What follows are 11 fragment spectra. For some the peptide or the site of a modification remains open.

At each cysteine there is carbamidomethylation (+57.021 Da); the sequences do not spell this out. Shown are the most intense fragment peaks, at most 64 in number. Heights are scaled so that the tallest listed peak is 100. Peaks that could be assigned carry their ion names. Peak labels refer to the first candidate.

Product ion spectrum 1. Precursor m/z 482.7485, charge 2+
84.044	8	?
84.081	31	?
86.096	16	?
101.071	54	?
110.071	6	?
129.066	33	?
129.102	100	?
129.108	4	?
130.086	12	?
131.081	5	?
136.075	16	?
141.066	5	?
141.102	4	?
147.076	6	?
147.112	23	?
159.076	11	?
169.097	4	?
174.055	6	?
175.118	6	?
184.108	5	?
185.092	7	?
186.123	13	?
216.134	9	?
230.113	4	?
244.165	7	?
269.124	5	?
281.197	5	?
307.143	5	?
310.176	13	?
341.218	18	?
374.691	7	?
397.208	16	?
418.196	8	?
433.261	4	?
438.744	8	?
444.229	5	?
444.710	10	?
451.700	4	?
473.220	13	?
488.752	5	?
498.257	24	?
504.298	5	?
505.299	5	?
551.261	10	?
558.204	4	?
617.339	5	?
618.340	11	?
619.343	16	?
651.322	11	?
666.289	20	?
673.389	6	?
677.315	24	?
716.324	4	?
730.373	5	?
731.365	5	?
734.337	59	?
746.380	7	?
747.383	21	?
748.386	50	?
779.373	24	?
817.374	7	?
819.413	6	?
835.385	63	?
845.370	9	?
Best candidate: unidentified

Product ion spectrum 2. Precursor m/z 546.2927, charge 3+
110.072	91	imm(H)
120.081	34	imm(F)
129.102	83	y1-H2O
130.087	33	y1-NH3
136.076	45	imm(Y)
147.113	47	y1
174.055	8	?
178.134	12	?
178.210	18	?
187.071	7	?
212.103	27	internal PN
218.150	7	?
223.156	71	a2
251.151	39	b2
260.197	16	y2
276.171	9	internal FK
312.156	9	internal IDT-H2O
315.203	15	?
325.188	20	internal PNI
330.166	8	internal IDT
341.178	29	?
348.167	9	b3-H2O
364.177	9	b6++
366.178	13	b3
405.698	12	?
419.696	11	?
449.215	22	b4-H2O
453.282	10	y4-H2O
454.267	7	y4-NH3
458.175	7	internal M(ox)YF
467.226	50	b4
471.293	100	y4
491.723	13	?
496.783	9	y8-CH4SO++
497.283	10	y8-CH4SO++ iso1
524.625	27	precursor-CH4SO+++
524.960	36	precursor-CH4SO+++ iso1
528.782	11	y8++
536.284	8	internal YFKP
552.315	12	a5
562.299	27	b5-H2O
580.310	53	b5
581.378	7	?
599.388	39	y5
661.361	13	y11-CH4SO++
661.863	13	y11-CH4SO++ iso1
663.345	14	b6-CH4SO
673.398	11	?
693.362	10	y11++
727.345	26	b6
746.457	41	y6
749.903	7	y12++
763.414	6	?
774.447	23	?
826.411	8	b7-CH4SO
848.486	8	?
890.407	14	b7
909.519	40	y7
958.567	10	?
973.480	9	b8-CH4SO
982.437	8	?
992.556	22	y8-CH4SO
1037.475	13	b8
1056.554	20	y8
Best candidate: HIDTIM(ox)YFKPNIK as its M+1 isotope (very strong, 99%)
Explained intensity: 86%
Bonds covered: 11 of 12

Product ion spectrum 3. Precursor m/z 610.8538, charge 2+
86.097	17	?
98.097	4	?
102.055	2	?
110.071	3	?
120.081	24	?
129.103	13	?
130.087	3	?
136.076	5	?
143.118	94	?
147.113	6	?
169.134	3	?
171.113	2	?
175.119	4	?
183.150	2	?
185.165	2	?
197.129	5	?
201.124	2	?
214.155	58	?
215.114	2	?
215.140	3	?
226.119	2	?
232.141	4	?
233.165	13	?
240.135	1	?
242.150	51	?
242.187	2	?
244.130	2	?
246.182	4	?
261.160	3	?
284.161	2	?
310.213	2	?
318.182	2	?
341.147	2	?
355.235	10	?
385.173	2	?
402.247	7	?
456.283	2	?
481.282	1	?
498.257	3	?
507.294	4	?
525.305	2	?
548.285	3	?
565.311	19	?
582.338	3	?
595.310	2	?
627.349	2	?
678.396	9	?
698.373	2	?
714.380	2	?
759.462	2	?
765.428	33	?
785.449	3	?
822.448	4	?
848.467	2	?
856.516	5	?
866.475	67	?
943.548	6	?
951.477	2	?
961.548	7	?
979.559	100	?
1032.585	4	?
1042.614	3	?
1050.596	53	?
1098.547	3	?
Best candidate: not identified

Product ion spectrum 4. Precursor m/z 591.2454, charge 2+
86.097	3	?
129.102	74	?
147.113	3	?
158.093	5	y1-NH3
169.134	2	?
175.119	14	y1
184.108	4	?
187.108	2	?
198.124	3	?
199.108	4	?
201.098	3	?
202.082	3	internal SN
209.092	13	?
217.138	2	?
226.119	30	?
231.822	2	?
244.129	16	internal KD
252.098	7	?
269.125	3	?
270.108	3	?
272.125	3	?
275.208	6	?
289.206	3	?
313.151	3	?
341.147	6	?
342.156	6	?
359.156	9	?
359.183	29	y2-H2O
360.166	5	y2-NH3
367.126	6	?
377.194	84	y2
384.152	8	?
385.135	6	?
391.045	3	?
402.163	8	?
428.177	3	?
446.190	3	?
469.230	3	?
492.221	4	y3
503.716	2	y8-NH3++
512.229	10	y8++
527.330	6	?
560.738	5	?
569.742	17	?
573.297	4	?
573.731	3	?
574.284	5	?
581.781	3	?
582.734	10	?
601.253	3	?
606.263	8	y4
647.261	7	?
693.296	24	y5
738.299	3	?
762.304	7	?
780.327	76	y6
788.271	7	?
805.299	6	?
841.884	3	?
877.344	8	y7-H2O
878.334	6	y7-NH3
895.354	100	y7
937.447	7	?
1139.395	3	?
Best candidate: (ac)-DKDSSNDW(ox)R as its M+1 isotope (strong, 90%)
Explained intensity: 54%
Bonds covered: 8 of 8

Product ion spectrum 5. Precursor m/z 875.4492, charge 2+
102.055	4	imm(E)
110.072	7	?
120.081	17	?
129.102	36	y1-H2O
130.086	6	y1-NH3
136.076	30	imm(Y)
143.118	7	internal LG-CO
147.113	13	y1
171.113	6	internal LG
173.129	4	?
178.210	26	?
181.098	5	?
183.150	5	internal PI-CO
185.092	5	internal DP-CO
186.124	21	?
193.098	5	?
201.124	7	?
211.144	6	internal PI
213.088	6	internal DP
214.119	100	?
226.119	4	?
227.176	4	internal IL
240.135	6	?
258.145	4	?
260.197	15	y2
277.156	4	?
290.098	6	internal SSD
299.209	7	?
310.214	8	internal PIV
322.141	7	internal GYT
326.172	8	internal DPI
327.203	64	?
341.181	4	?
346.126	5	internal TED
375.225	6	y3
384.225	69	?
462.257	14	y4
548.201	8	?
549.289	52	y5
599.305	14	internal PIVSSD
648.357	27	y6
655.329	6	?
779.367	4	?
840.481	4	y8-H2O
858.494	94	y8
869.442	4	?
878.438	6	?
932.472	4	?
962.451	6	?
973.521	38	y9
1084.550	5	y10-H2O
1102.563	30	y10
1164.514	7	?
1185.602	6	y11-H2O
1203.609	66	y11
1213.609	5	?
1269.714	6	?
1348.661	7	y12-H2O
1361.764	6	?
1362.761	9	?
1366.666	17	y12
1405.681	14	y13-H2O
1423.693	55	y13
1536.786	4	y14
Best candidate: (ac)-GILGYTEDPIVSSDIK as its M+1 isotope (strong, 90%)
Explained intensity: 60%
Bonds covered: 13 of 15

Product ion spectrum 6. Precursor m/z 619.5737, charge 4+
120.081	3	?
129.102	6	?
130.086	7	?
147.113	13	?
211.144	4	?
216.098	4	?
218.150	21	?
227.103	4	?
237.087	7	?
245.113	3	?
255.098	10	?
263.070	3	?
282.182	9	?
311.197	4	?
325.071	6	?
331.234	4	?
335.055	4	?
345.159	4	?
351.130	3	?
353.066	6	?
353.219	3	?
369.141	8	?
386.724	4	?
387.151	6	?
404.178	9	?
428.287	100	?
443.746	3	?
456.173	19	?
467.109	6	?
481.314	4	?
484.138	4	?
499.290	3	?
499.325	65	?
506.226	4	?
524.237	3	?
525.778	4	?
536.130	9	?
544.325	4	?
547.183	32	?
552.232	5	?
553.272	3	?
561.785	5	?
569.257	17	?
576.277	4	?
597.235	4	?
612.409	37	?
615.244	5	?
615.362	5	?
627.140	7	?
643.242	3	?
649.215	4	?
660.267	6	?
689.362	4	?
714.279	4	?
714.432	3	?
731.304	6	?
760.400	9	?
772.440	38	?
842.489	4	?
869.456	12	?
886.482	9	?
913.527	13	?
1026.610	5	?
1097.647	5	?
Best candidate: unassigned

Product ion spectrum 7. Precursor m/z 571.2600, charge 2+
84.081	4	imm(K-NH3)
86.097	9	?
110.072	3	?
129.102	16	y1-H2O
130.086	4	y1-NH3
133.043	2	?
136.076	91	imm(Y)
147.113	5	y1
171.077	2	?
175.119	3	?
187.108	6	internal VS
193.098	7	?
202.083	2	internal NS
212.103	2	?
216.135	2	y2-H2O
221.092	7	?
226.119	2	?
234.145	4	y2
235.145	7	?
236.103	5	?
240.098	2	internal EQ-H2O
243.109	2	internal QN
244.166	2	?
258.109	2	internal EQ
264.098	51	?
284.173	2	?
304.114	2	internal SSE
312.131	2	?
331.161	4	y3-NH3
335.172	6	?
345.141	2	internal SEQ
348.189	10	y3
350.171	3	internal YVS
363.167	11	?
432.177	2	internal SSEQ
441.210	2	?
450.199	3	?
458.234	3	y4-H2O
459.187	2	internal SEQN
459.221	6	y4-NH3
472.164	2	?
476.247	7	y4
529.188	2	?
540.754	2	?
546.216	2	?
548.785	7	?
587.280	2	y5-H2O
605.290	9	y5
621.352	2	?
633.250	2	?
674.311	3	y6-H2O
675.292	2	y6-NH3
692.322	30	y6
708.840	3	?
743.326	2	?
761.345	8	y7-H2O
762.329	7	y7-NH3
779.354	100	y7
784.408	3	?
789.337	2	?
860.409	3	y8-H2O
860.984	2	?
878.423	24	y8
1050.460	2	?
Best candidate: (ac)-GYVSSEQNSK as its M+1 isotope (strong, 90%)
Explained intensity: 69%
Bonds covered: 8 of 9

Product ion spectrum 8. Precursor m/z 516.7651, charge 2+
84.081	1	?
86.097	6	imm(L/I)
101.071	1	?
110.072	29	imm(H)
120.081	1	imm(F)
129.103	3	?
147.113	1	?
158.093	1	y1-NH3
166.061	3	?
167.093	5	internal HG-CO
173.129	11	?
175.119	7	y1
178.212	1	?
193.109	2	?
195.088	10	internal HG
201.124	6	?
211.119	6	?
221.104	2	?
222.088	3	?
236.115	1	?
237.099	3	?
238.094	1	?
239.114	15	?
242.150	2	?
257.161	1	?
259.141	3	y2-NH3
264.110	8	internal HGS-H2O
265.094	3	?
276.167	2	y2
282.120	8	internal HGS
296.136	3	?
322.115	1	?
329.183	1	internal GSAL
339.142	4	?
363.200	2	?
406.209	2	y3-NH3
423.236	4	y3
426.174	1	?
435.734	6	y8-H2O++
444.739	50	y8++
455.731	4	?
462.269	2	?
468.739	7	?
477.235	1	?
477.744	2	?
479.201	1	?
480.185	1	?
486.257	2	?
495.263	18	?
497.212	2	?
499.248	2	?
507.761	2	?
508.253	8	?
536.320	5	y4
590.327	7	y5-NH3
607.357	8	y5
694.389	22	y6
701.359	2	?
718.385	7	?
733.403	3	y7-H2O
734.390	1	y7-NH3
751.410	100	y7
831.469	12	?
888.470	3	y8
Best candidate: (ac)-THGSALFTR as its M+1 isotope (strong, 90%)
Explained intensity: 66%
Bonds covered: 8 of 8

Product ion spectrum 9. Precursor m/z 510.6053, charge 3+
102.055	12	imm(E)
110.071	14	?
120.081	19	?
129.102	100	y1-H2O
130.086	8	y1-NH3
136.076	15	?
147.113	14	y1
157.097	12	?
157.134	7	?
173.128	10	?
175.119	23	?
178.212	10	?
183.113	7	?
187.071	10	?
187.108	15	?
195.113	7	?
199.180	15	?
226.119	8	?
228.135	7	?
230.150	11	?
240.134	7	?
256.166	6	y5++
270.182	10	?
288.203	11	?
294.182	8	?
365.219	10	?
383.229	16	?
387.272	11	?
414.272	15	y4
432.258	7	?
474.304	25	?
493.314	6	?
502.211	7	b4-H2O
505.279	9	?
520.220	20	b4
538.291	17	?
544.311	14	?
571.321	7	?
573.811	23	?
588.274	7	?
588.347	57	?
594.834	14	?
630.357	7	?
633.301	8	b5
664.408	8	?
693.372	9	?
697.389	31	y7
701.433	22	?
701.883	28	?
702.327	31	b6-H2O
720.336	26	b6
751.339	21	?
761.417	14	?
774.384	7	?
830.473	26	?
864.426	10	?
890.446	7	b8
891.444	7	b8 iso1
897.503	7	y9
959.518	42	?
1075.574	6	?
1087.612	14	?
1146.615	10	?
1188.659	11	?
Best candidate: REM(ox)SLSLGEPPVAK (very strong, 99%)
Explained intensity: 30%
Bonds covered: 8 of 13

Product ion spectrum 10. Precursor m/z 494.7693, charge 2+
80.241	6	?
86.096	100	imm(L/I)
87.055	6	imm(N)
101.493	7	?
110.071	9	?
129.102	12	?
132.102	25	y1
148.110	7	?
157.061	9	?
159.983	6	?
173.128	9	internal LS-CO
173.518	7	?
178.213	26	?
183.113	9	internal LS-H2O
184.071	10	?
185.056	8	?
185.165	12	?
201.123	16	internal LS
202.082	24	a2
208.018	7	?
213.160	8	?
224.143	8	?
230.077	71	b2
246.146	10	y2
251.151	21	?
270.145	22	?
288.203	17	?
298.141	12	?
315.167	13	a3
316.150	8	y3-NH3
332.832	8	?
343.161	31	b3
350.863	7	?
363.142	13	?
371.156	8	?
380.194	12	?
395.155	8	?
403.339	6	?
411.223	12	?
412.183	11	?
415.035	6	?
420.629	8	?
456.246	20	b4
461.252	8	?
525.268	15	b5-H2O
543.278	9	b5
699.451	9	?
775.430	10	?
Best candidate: N(deam)NILSISNL (moderate, 65%); else NN(deam)ILSISNL (very weak, 35%)
Same sequence; the site is what is uncertain.

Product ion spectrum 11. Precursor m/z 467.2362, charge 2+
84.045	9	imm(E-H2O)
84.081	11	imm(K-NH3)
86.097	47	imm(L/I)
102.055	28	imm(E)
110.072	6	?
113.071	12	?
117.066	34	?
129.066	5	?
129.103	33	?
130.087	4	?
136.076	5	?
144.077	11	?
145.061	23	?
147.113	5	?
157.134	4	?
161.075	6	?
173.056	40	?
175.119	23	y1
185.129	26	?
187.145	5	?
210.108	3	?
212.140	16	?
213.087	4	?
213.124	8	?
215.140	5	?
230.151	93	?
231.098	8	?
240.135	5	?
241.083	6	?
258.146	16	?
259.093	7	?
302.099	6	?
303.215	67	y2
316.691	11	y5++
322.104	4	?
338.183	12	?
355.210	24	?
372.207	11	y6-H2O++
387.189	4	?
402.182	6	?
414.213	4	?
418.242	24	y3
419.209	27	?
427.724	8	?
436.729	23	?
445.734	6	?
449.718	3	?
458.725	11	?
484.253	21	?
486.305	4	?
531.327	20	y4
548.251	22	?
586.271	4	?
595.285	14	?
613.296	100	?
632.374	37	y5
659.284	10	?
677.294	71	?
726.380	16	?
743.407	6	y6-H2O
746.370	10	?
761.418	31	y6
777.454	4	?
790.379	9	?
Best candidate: (ac)-EETLDKR as its M+1 isotope (strong, 90%)
Explained intensity: 28%
Bonds covered: 6 of 6

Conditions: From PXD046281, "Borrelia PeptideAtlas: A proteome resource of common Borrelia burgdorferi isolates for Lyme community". The sample was sourced from Borreliella burgdorferi.